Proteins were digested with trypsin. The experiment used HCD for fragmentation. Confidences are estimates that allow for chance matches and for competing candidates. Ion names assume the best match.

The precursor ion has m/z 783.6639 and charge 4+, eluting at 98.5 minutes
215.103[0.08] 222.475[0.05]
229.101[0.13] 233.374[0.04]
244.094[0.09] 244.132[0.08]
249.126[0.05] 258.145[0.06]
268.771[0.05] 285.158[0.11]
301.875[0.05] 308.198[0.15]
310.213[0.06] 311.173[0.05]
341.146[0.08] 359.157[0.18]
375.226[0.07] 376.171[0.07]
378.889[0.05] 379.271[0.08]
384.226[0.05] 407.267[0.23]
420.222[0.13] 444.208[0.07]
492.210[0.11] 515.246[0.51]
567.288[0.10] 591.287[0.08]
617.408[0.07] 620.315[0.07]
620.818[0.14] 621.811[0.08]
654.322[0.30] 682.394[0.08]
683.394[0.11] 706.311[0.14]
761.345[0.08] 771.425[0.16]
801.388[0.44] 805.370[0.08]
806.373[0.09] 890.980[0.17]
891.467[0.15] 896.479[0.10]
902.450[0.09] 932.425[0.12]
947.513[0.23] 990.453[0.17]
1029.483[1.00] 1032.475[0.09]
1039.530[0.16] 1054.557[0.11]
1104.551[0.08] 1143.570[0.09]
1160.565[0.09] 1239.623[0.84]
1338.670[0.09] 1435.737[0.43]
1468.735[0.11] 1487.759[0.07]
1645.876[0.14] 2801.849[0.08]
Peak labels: 420.222: y4, 567.288: y5, 654.322: y6, 801.388: y7, 932.425: y8, 1029.483: y9, 515.246: y9 2+, 1239.623: y11, 620.315: y11 2+, 1338.670: y12, 1435.737: y13, 1645.876: y15, 249.126: b2, 492.210: b4, 591.287: b5, 706.311: b6, 805.370: b7, 990.453: b9, 1160.565: b11, 1468.735: b14-H2O, 215.103: int(VD), 229.101: int(PM), 244.094: int(NE), 285.158: int(VGQ), 308.198: int(PIP), 310.213: int(VPI), 311.173: int(NVP), 376.171: int(PMF), 384.226: int(GINV), 407.267: int(VPIP), 444.208: int(TNEV)
Proposed sequence: FTNEVDVGQIGINVPIPVPLPMFSFTGSR
ID confidence: confident
Mods: none; Molecular formula: C144H223N35O41S; Calculated mass: 3130.6161 Da; Precursor error: +3.3 ppm; Explained intensity: 67%; Neutral mass: 3130.626 Da; Order not shown by the fragments: F1-T2, N3-E4, G8-Q9, I10-G11, I12-V14, P15-I16, P19-L20, T26-R29